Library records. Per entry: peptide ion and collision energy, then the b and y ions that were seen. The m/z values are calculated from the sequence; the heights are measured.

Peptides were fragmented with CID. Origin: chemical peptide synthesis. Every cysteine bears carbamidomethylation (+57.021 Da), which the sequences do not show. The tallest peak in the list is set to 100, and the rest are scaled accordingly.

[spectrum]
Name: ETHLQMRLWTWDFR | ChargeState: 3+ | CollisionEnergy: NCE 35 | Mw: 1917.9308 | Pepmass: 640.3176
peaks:
175.119 / 1% (y1+)
219.111 / 1% (y3++)
231.098 / 1% (b2+)
241.124 / 1% (b4++)
305.153 / 4% (b5++)
312.150 / 1% (y4++)
322.187 / 100% (y2+)
368.156 / 2% (b3+)
370.673 / 1% (b6++)
437.214 / 2% (y3+)
448.724 / 1% (b7++)
455.714 / 2% (y6++)
481.241 / 2% (b4+)
505.266 / 2% (b8++)
512.256 / 2% (y7++)
590.307 / 10% (y8++)
598.306 / 7% (b9++)
609.299 / 4% (b5+)
623.294 / 14% (y4+)
648.830 / 2% (b10++)
655.827 / 12% (y9++)
719.856 / 35% (y10++)
724.341 / 10% (y5+)
740.340 / 2% (b6+)
741.869 / 1% (b11++)
776.398 / 26% (y11++)
799.383 / 73% (b12++)
844.928 / 8% (y12++)
872.917 / 1% (b13++)
895.451 / 1% (y13++)
896.441 / 1% (b7+)
910.421 / 3% (y6+)
1009.525 / 2% (b8+)
1023.505 / 2% (y7+)
1179.606 / 1% (y8+)
1195.604 / 1% (b9+)
1482.731 / 1% (b11+)
1597.758 / 1% (b12+)

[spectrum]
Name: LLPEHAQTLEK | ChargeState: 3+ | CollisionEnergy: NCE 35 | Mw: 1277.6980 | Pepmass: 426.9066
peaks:
138.581 / 1% (y2++)
147.113 / 1% (y1+)
195.123 / 1% (y3++)
227.175 / 11% (b2+)
276.155 / 1% (y2+)
295.668 / 1% (b5++)
324.228 / 1% (b3+)
331.187 / 1% (b6++)
389.239 / 1% (y3+)
413.725 / 1% (y7++)
453.271 / 1% (b4+)
478.246 / 1% (y8++)
490.287 / 1% (y4+)
502.282 / 1% (b9++)
526.772 / 100% (y9++)
566.803 / 1% (b10++)
583.314 / 1% (y10++)
590.330 / 1% (b5+)
618.346 / 1% (y5+)
661.367 / 1% (b6+)
689.383 / 1% (y6+)
826.442 / 1% (y7+)
890.473 / 1% (b8+)
955.484 / 1% (y8+)

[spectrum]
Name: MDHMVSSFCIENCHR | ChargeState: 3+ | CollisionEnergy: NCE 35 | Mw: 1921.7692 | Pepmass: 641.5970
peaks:
247.075 / 2% (b2+)
258.091 / 2% (b4++)
293.629 / 11% (y4++)
312.178 / 7% (y2+)
351.141 / 4% (b6++)
358.151 / 9% (y5++)
384.134 / 20% (b3+)
394.657 / 1% (b7++)
414.693 / 14% (y6++)
472.209 / 11% (y3+)
494.708 / 29% (y7++)
515.174 / 15% (b4+)
568.242 / 23% (y8++)
586.251 / 41% (y4+)
604.748 / 11% (b10++)
611.758 / 24% (y9++)
614.242 / 30% (b5+)
655.274 / 30% (y10++)
669.270 / 1% (b11++)
701.275 / 3% (b6+)
704.808 / 58% (y11++)
715.294 / 59% (y5+)
726.291 / 4% (b12++)
770.329 / 100% (y12++)
788.307 / 6% (b7+)
806.307 / 7% (b13++)
828.378 / 32% (y6+)
838.858 / 23% (y13++)
874.836 / 12% (b14++)
896.372 / 19% (y14++)
935.375 / 12% (b8+)
988.409 / 14% (y7+)
1095.406 / 16% (b9+)
1135.477 / 5% (y8+)
1208.490 / 2% (b10+)
1222.509 / 1% (y9+)
1309.541 / 1% (y10+)
1337.532 / 5% (b11+)
1408.610 / 1% (y11+)
1451.575 / 1% (b12+)

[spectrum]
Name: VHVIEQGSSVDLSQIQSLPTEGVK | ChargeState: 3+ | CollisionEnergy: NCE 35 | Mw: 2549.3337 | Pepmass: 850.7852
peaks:
246.181 / 1% (y2+)
303.203 / 3% (y3+)
336.203 / 1% (b3+)
353.698 / 1% (b6++)
372.219 / 1% (y7++)
382.208 / 1% (b7++)
432.245 / 2% (y4+)
449.287 / 2% (b4+)
469.241 / 1% (b9++)
479.764 / 3% (y9++)
518.775 / 1% (b10++)
533.293 / 2% (y5+)
536.306 / 4% (y10++)
576.288 / 4% (b11++)
578.330 / 2% (b5+)
600.335 / 4% (y11++)
630.346 / 100% (y6+)
632.830 / 11% (b12++)
643.851 / 4% (y12++)
676.346 / 7% (b13++)
700.393 / 3% (y13++)
706.388 / 4% (b6+)
740.376 / 24% (b14++)
743.430 / 31% (y7+)
763.410 / 3% (b7+)
796.918 / 52% (b15++)
807.441 / 5% (y15++)
830.462 / 50% (y8+)
860.947 / 6% (b16++)
894.473 / 2% (y17++)
904.463 / 32% (b17++)
922.984 / 4% (y18++)
958.520 / 54% (y9+)
961.005 / 48% (b18++)
987.013 / 2% (y19++)
1009.531 / 4% (b19++)
1036.542 / 4% (b10+)
1051.534 / 3% (y20++)
1060.055 / 5% (b20++)
1071.604 / 20% (y10+)
1151.569 / 5% (b11+)
1157.610 / 2% (y22++)
1199.663 / 5% (y11+)
1202.621 / 41% (b23++)
1264.653 / 7% (b12+)
1286.695 / 5% (y12+)
1351.685 / 3% (b13+)
1399.779 / 1% (y13+)
1479.744 / 4% (b14+)
1514.806 / 2% (y14+)
1592.828 / 3% (b15+)
1613.875 / 1% (y15+)
1720.886 / 1% (b16+)
1921.003 / 1% (b18+)

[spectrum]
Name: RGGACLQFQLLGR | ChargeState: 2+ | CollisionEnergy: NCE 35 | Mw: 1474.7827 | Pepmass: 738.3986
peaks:
214.130 / 1% (b2+)
232.140 / 7% (y2+)
271.151 / 3% (b3+)
308.155 / 3% (b6++)
342.188 / 3% (b4+)
345.224 / 18% (y3+)
372.185 / 6% (b7++)
431.251 / 1% (y7++)
445.719 / 37% (b8++)
458.309 / 17% (y4+)
502.219 / 16% (b5+)
509.748 / 28% (b9++)
566.290 / 54% (b10++)
586.367 / 12% (y5+)
603.327 / 8% (y10++)
615.303 / 35% (b6+)
622.832 / 5% (b11++)
651.343 / 7% (b12++)
660.348 / 14% (y12++)
733.436 / 17% (y6+)
743.362 / 66% (b7+)
861.494 / 30% (y7+)
890.430 / 37% (b8+)
974.578 / 31% (y8+)
1018.489 / 100% (b9+)
1131.573 / 78% (b10+)
1134.609 / 20% (y9+)
1205.646 / 6% (y10+)
1244.657 / 43% (b11+)
1262.667 / 30% (y11+)
1301.678 / 77% (b12+)
1319.689 / 97% (y12+)

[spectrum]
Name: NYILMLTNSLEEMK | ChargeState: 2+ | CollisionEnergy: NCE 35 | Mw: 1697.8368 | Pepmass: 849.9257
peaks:
278.114 / 15% (b2+)
278.153 / 15% (y2+)
391.198 / 49% (b3+)
407.196 / 20% (y3+)
476.226 / 1% (y8++)
504.282 / 21% (b4+)
536.238 / 45% (y4+)
598.289 / 1% (y10++)
635.322 / 29% (b5+)
649.323 / 18% (y5+)
654.831 / 1% (y11++)
711.373 / 7% (y12++)
736.355 / 33% (y6+)
748.406 / 48% (b6+)
792.904 / 2% (y13++)
849.454 / 1% (b7+)
951.445 / 100% (y8+)
963.497 / 10% (b8+)
1050.529 / 14% (b9+)
1064.529 / 66% (y9+)
1163.613 / 15% (b10+)
1195.570 / 78% (y10+)
1292.656 / 37% (b11+)
1308.654 / 66% (y11+)
1421.698 / 46% (b12+)
1421.738 / 46% (y12+)
1552.739 / 30% (b13+)

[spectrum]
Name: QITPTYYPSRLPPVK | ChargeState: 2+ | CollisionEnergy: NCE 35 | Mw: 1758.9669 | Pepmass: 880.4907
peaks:
246.181 / 1% (y2+)
343.198 / 12% (b3+)
343.234 / 12% (y3+)
440.250 / 40% (b4+)
440.287 / 40% (y4+)
447.282 / 1% (y8++)
528.814 / 3% (y9++)
541.298 / 2% (b5+)
553.371 / 7% (y5+)
604.309 / 2% (b10++)
610.345 / 5% (y10++)
704.361 / 7% (b6+)
709.377 / 100% (b12++)
709.396 / 100% (y12++)
709.472 / 100% (y6+)
759.919 / 72% (y13++)
796.504 / 7% (y7+)
816.461 / 26% (y14++)
867.425 / 12% (b7+)
893.557 / 76% (y8+)
964.477 / 1% (b8+)
1051.510 / 1% (b9+)
1056.620 / 45% (y9+)
1207.611 / 6% (b10+)
1219.683 / 10% (y10+)
1320.695 / 37% (b11+)
1320.731 / 37% (y11+)
1417.747 / 51% (b12+)
1417.784 / 51% (y12+)
1514.800 / 1% (b13+)
1518.832 / 9% (y13+)
1613.869 / 4% (b14+)
1631.916 / 1% (y14+)

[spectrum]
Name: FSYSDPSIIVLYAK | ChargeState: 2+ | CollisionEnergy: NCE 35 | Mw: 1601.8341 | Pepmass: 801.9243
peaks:
235.108 / 1% (b2+)
381.213 / 7% (y3+)
398.171 / 2% (b3+)
410.271 / 1% (y7++)
485.203 / 5% (b4+)
494.297 / 7% (y4+)
502.313 / 1% (y9++)
559.826 / 2% (y10++)
593.366 / 7% (y5+)
600.230 / 32% (b5+)
603.342 / 1% (y11++)
684.874 / 25% (y12++)
697.283 / 1% (b6+)
706.450 / 10% (y6+)
728.390 / 2% (y13++)
784.315 / 6% (b7+)
819.534 / 2% (y7+)
897.399 / 4% (b8+)
906.566 / 3% (y8+)
1003.619 / 100% (y9+)
1010.483 / 4% (b9+)
1109.551 / 4% (b10+)
1118.646 / 26% (y10+)
1205.678 / 26% (y11+)
1222.635 / 5% (b11+)
1368.741 / 11% (y12+)
1385.699 / 3% (b12+)
1455.773 / 2% (y13+)
1456.736 / 2% (b13+)

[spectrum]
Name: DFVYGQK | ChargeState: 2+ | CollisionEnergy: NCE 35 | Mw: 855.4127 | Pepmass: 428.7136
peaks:
147.113 / 2% (y1+)
248.132 / 1% (y4++)
263.103 / 51% (b2+)
275.171 / 1% (y2+)
297.666 / 1% (y5++)
332.193 / 17% (y3+)
362.171 / 27% (b3+)
371.200 / 4% (y6++)
495.256 / 75% (y4+)
525.234 / 6% (b4+)
582.256 / 1% (b5+)
594.325 / 100% (y5+)
710.314 / 3% (b6+)
741.393 / 1% (y6+)

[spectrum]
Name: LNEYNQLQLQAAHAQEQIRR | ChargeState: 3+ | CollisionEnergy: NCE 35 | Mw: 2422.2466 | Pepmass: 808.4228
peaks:
228.134 / 1% (b2+)
286.685 / 1% (y4++)
331.220 / 1% (y2+)
351.206 / 1% (y5++)
357.177 / 12% (b3+)
415.236 / 3% (y6++)
444.304 / 1% (y3+)
450.754 / 11% (y7++)
519.284 / 16% (y8++)
520.240 / 8% (b4+)
554.802 / 8% (y9++)
572.363 / 5% (y4+)
590.321 / 21% (y10++)
634.283 / 6% (b5+)
654.350 / 23% (y11++)
701.405 / 3% (y5+)
710.892 / 54% (y12++)
762.342 / 6% (b6+)
762.384 / 6% (b13++)
774.921 / 97% (y13++)
797.902 / 13% (b14++)
829.464 / 1% (y6+)
831.463 / 100% (y14++)
861.932 / 1% (b15++)
875.426 / 5% (b7+)
900.501 / 2% (y7+)
926.453 / 1% (b16++)
990.482 / 1% (b17++)
1003.484 / 3% (b8+)
1037.560 / 1% (y8+)
1047.024 / 1% (b18++)
1108.597 / 1% (y9+)
1116.568 / 3% (b9+)
1125.075 / 1% (b19++)
1179.634 / 1% (y10+)
1244.627 / 1% (b10+)
1307.693 / 1% (y11+)
1315.664 / 1% (b11+)
1386.701 / 1% (b12+)
1523.760 / 1% (b13+)
1594.797 / 1% (b14+)
1661.919 / 1% (y14+)
1722.856 / 1% (b15+)
1851.898 / 1% (b16+)

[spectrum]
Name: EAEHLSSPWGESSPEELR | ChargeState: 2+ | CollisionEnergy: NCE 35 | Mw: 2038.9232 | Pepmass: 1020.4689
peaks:
288.203 / 2% (y2+)
417.246 / 3% (y3+)
467.188 / 5% (b4+)
502.238 / 1% (y9++)
546.288 / 1% (y4+)
580.273 / 20% (b5+)
595.278 / 1% (y10++)
612.270 / 1% (b11++)
643.341 / 22% (y5+)
667.305 / 10% (b6+)
687.320 / 1% (y12++)
699.302 / 1% (b13++)
730.373 / 12% (y6+)
754.337 / 17% (b7+)
787.378 / 1% (y14++)
812.350 / 1% (b15++)
817.405 / 24% (y7+)
851.389 / 1% (b8+)
855.908 / 35% (y15++)
920.429 / 6% (y16++)
933.413 / 1% (b17++)
946.448 / 9% (y8+)
955.948 / 6% (y17++)
1003.469 / 31% (y9+)
1037.469 / 5% (b9+)
1094.490 / 3% (b10+)
1189.548 / 6% (y10+)
1223.533 / 12% (b11+)
1286.601 / 100% (y11+)
1310.565 / 4% (b12+)
1373.633 / 38% (y12+)
1397.597 / 10% (b13+)
1460.665 / 64% (y13+)
1494.650 / 1% (b14+)
1573.749 / 17% (y14+)
1623.692 / 3% (b15+)
1710.808 / 1% (y15+)
1752.735 / 5% (b16+)
1865.819 / 4% (b17+)

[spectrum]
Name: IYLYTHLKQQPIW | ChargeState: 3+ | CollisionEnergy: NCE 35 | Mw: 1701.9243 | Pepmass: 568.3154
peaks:
205.097 / 5% (y1+)
277.155 / 12% (b2+)
318.181 / 1% (y2+)
390.239 / 2% (b3+)
396.208 / 1% (b6++)
415.234 / 2% (y3+)
452.750 / 1% (b7++)
516.797 / 1% (b8++)
525.298 / 2% (y8++)
553.302 / 1% (b4+)
575.822 / 1% (y9++)
580.827 / 1% (b9++)
644.856 / 4% (b10++)
654.350 / 1% (b5+)
657.354 / 11% (y10++)
671.351 / 1% (y5+)
693.382 / 2% (b11++)
713.896 / 100% (y11++)
749.924 / 58% (b12++)
791.409 / 1% (b6+)
795.427 / 19% (y12++)
799.446 / 1% (y6+)
904.493 / 1% (b7+)
912.530 / 1% (y7+)
1032.588 / 1% (b8+)
1049.589 / 1% (y8+)